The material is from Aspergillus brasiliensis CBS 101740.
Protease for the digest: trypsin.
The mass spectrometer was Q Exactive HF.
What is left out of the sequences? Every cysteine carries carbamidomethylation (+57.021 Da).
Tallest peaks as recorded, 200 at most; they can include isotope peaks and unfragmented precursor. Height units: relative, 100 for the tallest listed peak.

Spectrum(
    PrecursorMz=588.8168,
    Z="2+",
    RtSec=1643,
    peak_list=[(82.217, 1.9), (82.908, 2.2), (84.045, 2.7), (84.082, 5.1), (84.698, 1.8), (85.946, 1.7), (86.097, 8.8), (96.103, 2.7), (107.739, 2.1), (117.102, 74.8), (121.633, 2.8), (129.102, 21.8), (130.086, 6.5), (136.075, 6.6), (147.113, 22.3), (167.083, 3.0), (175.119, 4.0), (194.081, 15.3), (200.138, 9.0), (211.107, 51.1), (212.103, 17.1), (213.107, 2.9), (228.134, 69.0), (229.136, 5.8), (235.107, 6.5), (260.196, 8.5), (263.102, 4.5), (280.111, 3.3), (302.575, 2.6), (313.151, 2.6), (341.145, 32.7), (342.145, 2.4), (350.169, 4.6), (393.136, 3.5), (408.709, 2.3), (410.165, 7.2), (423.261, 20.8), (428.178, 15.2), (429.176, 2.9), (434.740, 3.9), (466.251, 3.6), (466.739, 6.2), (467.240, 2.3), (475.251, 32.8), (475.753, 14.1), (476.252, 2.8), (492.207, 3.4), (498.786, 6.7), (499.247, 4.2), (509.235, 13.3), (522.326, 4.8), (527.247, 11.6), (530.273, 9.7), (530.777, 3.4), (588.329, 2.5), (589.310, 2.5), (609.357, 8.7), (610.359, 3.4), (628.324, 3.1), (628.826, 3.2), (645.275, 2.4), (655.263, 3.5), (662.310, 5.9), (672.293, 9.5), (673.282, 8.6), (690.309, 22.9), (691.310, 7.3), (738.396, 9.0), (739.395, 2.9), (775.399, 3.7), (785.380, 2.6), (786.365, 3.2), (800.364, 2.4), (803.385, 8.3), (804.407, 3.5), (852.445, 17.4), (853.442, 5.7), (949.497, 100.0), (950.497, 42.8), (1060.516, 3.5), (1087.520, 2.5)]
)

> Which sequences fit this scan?
VQPNESVYIK [99%]

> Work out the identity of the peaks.
84.045: imm E-18 | 84.082: imm K-17 | 86.097: imm L/I | 129.102: y(1)-18 | 130.086: y(1)-17 | 136.075: imm Y | 147.113: y(1) | 200.138: a(2) | 211.107: b(2)-17 | 212.103: internal PN | 213.107: internal PN+i | 228.134: b(2) | 229.136: b(2)+i | 260.196: y(2) | 341.145: internal PNE | 342.145: internal PNE+i | 350.169: internal SVY | 423.261: y(3) | 428.178: internal PNES | 466.251: y(8)-18(2+) | 466.739: y(8)-17(2+) | 467.240: y(8)-17(2+)+i | 475.251: y(8)(2+) | 475.753: y(8)(2+)+i | 476.252: y(8)(2+)+2i | 522.326: y(4) | 527.247: internal PNESV | 530.273: y(9)-18(2+) | 530.777: y(9)-18(2+)+i | 609.357: y(5) | 610.359: y(5)+i | 690.309: internal PNESVY | 691.310: internal PNESVY+i | 738.396: y(6) | 739.395: y(6)+i | 852.445: y(7) | 853.442: y(7)+i | 949.497: y(8) | 950.497: y(8)+i

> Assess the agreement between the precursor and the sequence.
The deviation from the calculated m/z of 588.8166 is +0.3 ppm.